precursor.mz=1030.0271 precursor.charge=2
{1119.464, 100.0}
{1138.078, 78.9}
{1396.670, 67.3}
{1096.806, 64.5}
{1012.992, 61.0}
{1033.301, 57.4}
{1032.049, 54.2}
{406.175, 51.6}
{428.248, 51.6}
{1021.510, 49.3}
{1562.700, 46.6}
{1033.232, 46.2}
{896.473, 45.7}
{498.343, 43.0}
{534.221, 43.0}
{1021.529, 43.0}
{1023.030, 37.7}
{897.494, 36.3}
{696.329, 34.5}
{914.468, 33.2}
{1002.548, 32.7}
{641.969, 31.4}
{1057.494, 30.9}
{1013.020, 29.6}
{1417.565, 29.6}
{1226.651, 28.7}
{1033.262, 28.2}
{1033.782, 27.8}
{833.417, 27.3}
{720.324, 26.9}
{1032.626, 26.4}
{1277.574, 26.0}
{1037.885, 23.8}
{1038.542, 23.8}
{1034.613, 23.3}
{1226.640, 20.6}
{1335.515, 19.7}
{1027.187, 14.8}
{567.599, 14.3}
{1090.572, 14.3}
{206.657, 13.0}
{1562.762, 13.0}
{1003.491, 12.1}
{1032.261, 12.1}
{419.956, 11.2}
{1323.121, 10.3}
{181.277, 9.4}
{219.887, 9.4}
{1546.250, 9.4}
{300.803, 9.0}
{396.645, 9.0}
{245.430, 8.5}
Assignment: MHHQSVLHSGYFHPLLR (0.90)
PTMs: none | Formula: C94H139N29O22S | Precursor mass error: +1.3 ppm | Intensity explained: 18% | Bonds covered: 6 of 16 | Protein match: Delta-aminolevulinic acid dehydratase (Alad, P10518) | Residues: 1-17 | Order not shown by the fragments: M1-Q4, S5-V6, H8-S9, G10-Y11, F12-H13, P14-R17
Explained peaks:
y4	498.343
b4	534.221
b6	720.324
b7	833.417
y8	1002.548
precursor-NH3++	1021.510
b9	1057.494
y10	1226.640
b11	1277.574

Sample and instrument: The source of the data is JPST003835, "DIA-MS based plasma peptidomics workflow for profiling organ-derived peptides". Organism of origin: Mus musculus. Experimental condition: material: liver; extract: endogenous peptide extract. A protease was not used on the sample before the peptides were measured. Measurements were performed with timsTOF HT as the instrument.